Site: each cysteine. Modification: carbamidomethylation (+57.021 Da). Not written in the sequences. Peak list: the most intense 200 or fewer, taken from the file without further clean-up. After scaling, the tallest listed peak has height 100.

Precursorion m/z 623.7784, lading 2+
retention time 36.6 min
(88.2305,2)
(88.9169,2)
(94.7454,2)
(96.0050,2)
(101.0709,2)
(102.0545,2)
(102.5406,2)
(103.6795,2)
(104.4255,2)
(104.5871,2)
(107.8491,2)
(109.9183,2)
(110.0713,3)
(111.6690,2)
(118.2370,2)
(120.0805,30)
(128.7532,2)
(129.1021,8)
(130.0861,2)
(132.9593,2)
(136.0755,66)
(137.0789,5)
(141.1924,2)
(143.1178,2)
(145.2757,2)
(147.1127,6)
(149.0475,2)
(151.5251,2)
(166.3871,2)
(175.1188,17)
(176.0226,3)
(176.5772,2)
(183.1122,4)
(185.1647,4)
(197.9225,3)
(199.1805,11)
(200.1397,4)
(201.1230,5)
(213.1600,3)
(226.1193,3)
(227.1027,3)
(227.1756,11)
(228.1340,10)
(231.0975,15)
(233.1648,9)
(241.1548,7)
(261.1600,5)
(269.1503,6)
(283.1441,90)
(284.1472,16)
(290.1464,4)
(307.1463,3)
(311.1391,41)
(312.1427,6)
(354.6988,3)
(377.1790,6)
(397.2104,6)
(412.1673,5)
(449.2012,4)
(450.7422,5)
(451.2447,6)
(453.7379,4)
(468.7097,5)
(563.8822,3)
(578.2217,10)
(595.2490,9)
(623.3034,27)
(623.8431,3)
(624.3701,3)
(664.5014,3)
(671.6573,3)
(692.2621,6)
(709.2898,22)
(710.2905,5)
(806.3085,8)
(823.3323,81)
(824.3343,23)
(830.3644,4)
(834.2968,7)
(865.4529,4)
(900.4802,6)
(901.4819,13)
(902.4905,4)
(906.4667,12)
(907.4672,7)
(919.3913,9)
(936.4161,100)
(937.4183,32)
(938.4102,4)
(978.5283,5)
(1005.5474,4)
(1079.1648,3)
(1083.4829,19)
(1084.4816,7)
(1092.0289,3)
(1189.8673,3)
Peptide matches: {"YFLNNW[Dioxidation]SDR": 0.90}
Modified residues: dioxidation on W6
Calculated monoisotopic mass: 1245.5415 Da
Intensity explained: 69%
Bond coverage: 8 of 8
Stretches of unproven order: none
Fragment annotation: 120.0805 = imm. F | 136.0755 = imm. Y | 137.0789 = imm. Y+i | 175.1188 = y_1 | 200.1397 = internal LN-CO | 228.1340 = internal LN | 233.1648 = internal FL-CO | 261.1600 = internal FL | 283.1441 = a_2 | 284.1472 = a_2+i | 290.1464 = y_2 | 311.1391 = b_2 | 312.1427 = b_2+i | 377.1790 = y_3 | 412.1673 = y_6(2+) | 468.7097 = y_7(2+) | 578.2217 = y_4-NH3 | 595.2490 = y_4 | 692.2621 = y_5-NH3 | 709.2898 = y_5 | 710.2905 = y_5+i | 806.3085 = y_6-NH3 | 823.3323 = y_6 | 824.3343 = y_6+i | 919.3913 = y_7-NH3 | 936.4161 = y_7 | 937.4183 = y_7+i | 1083.4829 = y_8 | 1084.4816 = y_8+i

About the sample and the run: The sample material stems from Prevotella intermedia ATCC 25611 = DSM 20706. Conditions of this sample: strain: ATCC 25611. The peptides result from digestion with trypsin. The experiment used Orbitrap Fusion Lumos as its mass spectrometer.